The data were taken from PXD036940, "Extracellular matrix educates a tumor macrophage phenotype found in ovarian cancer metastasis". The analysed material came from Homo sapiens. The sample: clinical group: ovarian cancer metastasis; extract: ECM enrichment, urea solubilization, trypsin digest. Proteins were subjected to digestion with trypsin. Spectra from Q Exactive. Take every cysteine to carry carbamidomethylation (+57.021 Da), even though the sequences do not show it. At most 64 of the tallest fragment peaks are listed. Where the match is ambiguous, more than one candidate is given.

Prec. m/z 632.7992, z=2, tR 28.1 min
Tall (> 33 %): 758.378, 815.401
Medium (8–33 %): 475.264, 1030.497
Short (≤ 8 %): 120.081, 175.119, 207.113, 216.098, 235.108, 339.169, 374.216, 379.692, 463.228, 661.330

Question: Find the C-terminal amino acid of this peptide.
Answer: Arginine, R.

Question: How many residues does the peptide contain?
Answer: Residues: 12.

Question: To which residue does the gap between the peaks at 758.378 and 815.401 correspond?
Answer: The interval measures 57.023 and matches glycine (G), residue mass 57.021.

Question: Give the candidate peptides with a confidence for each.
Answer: FSSQGPGETAQR
Posterior probability: 99%
Not ruled out: none in contention

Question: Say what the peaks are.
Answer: 175.119 y1, 374.216 y3, 475.264 y4, 661.330 y6, 758.378 y7, 379.692 y7++, 815.401 y8, 1030.497 y10, 235.108 b2, 463.228 y9-H2O++, 207.113 a2, 216.098 int SQ, 120.081 F immonium

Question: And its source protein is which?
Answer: Hormone-sensitive lipase (LIPE, Q05469), residues 322 to 333.